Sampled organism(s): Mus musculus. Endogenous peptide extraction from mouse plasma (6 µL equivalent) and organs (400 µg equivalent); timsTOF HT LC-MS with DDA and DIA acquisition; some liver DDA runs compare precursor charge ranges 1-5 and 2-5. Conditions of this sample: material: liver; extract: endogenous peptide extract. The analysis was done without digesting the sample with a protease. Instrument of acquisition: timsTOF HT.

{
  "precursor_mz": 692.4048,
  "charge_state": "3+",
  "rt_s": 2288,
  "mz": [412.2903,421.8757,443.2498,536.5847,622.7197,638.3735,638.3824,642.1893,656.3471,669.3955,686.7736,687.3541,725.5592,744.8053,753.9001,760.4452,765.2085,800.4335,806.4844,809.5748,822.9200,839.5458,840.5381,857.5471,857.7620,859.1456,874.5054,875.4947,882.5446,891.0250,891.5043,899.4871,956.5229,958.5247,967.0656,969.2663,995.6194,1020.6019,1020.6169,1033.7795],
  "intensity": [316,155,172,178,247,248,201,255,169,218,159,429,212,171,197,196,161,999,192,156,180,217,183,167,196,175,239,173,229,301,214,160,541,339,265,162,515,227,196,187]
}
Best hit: AAGKEVMIVGVGEKIKGILY
Chance of being right: 0.90
Modifications: none
Calculated mass: 2074.1860 Da
Precursor error: +3.1 ppm
Cleavages seen: 9 of 19
Protein's organism: Mus musculus
Precursor neutral mass: 2074.193 Da
Order taken from the database: G3-K4, E5-V6, G12-I18, L19-Y20
Peak assignments:
y9 1020.60
y12^2 638.38
y14^2 760.45
y16^2 874.51
y18^2 967.07
b7 687.35
b8 800.43
b9 899.49
b10 956.52
b18^2 891.03
internal IKGI 412.29